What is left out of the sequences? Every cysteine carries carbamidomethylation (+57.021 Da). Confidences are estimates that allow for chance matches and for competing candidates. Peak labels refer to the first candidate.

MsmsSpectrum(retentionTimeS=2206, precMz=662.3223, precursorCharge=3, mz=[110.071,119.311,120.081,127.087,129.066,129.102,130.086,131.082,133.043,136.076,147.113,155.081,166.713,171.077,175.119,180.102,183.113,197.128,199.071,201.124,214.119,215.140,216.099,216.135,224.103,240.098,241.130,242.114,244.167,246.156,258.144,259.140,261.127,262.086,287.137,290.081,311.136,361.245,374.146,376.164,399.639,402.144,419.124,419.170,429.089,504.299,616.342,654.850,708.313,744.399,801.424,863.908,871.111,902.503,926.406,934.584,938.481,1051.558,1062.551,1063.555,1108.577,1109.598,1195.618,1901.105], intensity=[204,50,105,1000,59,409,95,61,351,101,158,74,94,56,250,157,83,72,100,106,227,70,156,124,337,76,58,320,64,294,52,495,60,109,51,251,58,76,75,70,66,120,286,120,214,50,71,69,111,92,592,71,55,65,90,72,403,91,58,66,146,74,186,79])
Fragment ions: Imm-H (110.071) | Imm-C(cam) (133.043) | y1 (175.119) | b2-H2O (241.130) | b2-NH3 (242.114) | y2 (246.156) | int(LSG) (258.144) | b2 (259.140) | b3-NH3 (402.144) | int(CEE) (419.124) | b3 (419.170) | y5 (616.342) | y12^2 (654.850) | y6 (744.399) | y7 (801.424) | y15^2 (863.908) | y8 (938.481) | y9 (1051.558) | y10 (1108.577) | y11 (1195.618)
Best hit: [+43.0058]-SKCEELSGLHGQLQEAR
Confidence: high, 99%
Modified residues: carbamylation on the N-terminus; Error: +0.9 ppm; Intensity explained: 43%; Bond coverage: 12 of 16; Source protein: Ribosome-binding protein 1 (RRBP1, Q9P2E9); Protein's organism: Homo sapiens; Precursor neutral mass: 1983.945 Da; Order not shown by the fragments: S1-K2, L13-E15

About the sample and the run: This one is from Homo sapiens. The sample: clinical group: histologically normal; time: adult; material: monocytes; extract: SDS-PAGE gel protein fractionation; method: gel fractionation, LTQ Orbitrap Velos; fraction: 31. The peptides come from proteins digested with trypsin. Fragmented using HCD.